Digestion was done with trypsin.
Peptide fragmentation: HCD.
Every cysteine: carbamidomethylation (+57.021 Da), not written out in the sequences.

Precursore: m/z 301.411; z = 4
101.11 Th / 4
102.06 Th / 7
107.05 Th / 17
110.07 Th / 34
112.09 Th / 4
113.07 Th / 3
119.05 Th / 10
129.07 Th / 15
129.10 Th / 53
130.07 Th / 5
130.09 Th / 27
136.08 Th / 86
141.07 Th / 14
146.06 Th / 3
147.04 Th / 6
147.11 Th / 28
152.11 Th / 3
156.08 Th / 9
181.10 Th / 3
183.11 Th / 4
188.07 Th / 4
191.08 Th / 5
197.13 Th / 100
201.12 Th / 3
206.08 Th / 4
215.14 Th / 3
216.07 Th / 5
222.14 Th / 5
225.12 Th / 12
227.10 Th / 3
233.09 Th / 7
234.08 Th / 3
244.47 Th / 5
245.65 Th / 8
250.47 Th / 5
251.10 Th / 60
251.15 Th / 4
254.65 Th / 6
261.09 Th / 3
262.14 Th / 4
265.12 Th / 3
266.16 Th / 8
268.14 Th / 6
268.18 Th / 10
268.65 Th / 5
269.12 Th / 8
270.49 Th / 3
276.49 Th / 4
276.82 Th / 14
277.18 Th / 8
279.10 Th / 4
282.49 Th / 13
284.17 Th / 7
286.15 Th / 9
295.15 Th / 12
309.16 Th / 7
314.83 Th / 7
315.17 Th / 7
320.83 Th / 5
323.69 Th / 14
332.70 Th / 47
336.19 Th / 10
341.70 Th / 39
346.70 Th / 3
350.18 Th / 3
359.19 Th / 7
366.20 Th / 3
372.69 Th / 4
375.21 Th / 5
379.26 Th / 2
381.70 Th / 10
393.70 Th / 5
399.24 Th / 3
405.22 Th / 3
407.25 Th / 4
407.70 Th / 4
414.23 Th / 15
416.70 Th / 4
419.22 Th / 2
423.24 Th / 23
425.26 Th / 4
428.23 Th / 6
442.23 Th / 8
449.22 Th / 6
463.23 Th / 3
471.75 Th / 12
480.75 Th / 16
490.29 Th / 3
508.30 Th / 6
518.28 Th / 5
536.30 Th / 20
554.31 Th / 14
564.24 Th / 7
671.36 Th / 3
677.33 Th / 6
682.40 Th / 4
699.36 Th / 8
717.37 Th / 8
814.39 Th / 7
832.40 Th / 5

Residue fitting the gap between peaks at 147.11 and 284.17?
A gap of 137.06 fits histidine (H), residue mass 137.06.

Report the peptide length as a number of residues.
A total of 9 residues.

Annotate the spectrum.
immonium K 101.11, a1 102.06, immonium H 110.07, immonium R-NH3 112.09, y1-H2O 129.10, y1-NH3 130.09, immonium Y 136.08, y1 147.11, a2 215.14, b2-H2O 225.12, y2-H2O 266.16, y4^2+ 277.18, y6^3+ 282.49, y2 284.17, y7^3+ 320.83, y5-H2O^2+ 332.70, y5^2+ 341.70, internal ERI 399.24, internal RIH 407.25, y6-H2O^2+ 414.23, y6^2+ 423.24, internal YER 449.22, y7-H2O^2+ 471.75, y7^2+ 480.75, internal ERIH 536.30, y5 682.40

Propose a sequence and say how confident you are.
1) ELDYERIHK (confidence 99%)

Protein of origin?
UDP-glucose 6-dehydrogenase (UGDH, O60701), residues 422 to 430.

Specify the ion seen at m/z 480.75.
Ion: y7^2+. m/z: 480.75. Corresponds to the last 7 residues (DYERIHK), charge 2+.